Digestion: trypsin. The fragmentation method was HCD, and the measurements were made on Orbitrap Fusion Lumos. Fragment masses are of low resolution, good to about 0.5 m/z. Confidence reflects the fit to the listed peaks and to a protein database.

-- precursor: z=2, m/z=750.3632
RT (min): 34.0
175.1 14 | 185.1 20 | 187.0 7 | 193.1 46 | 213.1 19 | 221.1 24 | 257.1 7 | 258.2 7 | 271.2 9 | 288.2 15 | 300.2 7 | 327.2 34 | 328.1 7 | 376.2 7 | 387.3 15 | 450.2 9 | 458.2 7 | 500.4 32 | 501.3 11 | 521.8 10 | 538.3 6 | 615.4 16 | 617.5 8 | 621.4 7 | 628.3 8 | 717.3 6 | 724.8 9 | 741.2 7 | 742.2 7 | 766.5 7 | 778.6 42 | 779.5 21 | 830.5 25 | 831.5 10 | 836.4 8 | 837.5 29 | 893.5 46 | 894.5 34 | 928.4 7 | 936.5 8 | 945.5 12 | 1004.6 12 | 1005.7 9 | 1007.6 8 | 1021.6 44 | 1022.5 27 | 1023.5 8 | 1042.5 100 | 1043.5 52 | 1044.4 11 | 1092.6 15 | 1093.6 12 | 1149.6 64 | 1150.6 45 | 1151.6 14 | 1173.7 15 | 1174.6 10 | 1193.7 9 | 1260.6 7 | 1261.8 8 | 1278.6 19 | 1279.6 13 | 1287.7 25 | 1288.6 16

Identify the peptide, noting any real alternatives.
LVNMPDYSIEYR
Chance of being right: 95%

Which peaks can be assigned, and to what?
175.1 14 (y1) | 185.1 20 (a2) | 187.0 7 (none) | 193.1 46 (none) | 213.1 19 (b2) | 221.1 24 (none) | 257.1 7 (none) | 258.2 7 (none) | 271.2 9 (none) | 288.2 15 (none) | 300.2 7 (none) | 327.2 34 (b3) | 328.1 7 (none) | 376.2 7 (none) | 387.3 15 (none) | 450.2 9 (y3-NH3) | 458.2 7 (b4) | 500.4 32 (none) | 501.3 11 (none) | 521.8 10 (y8^2) | 538.3 6 (b5-NH3) | 615.4 16 (none) | 617.5 8 (none) | 621.4 7 (none) | 628.3 8 (none) | 717.3 6 (none) | 724.8 9 (none) | 741.2 7 (none) | 742.2 7 (none) | 766.5 7 (none) | 778.6 42 (none) | 779.5 21 (none) | 830.5 25 (y6) | 831.5 10 (y6 iso1) | 836.4 8 (none) | 837.5 29 (none) | 893.5 46 (none) | 894.5 34 (none) | 928.4 7 (y7-NH3) | 936.5 8 (none) | 945.5 12 (y7) | 1004.6 12 (none) | 1005.7 9 (none) | 1007.6 8 (none) | 1021.6 44 (none) | 1022.5 27 (none) | 1023.5 8 (none) | 1042.5 100 (y8) | 1043.5 52 (y8 iso1) | 1044.4 11 (none) | 1092.6 15 (none) | 1093.6 12 (none) | 1149.6 64 (none) | 1150.6 45 (none) | 1151.6 14 (none) | 1173.7 15 (y9) | 1174.6 10 (y9 iso1) | 1193.7 9 (none) | 1260.6 7 (none) | 1261.8 8 (none) | 1278.6 19 (none) | 1279.6 13 (none) | 1287.7 25 (y10) | 1288.6 16 (y10 iso1)

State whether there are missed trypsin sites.
No site was missed.

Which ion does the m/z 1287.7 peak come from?
mz=1287.7; ion=y10; description=the last 10 residues (NMPDYSIEYR), charge 1+